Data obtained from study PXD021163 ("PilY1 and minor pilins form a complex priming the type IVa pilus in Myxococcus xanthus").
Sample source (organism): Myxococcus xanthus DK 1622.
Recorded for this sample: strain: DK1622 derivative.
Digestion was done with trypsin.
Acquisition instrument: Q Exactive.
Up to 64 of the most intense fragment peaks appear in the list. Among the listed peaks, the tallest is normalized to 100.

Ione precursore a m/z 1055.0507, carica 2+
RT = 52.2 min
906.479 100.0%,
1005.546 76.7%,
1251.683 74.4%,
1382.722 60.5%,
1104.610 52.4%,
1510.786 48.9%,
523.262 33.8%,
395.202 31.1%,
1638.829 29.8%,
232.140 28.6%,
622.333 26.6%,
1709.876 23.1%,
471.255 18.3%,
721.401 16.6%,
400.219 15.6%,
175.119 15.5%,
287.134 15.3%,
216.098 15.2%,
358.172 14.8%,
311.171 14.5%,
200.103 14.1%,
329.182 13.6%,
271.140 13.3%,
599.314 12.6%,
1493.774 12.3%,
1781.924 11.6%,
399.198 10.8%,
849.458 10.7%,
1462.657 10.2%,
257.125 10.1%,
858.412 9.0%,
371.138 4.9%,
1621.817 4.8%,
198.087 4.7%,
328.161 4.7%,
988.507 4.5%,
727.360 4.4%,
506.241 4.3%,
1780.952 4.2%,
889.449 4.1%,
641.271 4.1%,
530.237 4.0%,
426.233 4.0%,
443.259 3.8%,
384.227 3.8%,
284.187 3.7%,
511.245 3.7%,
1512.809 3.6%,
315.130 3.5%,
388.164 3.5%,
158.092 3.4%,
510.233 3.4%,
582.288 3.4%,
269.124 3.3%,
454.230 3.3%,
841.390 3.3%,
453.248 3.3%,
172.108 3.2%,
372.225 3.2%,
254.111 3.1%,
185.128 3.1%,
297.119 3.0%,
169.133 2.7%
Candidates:
1) LSQAAQQMFVVGQVVQYGR: 99%
Modifications: none
Chemical formula: C93H149N27O27S
Theoretical neutral mass: 2108.0837 Da
Precursor error: +1.5 ppm
Residues whose order the peaks leave open: L1-Q3
Fragment matches: {"y1": 175.119, "y2": 232.140, "y3": 395.202, "y4": 523.262, "y5": 622.333, "y6": 721.401, "y7": 849.458, "y8": 906.479, "y9": 1005.546, "y10": 1104.610, "y11": 1251.683, "y12": 1382.722, "y13": 1510.786, "y14": 1638.829, "y15": 1709.876, "b3": 329.182, "b4": 400.219, "b5": 471.255, "b6": 599.314, "b8": 858.412, "y1-17": 158.092, "y4-17": 506.241, "y8-17": 889.449, "y14-17": 1621.817, "b3-18": 311.171, "b5-18": 453.248, "b5-17": 454.230, "b6-17": 582.288, "b8-17": 841.390, "a4": 372.225, "a5": 443.259, "int QA-28": 172.108, "int SQ-18": 198.087, "int QA": 200.103, "int SQ": 216.098, "int QQ": 257.125, "int SQA-18": 269.124, "int QAA": 271.140, "int SQA": 287.134, "int AQQ": 328.161, "int SQAA": 358.172, "int QQM": 388.164, "int QAAQ": 399.198}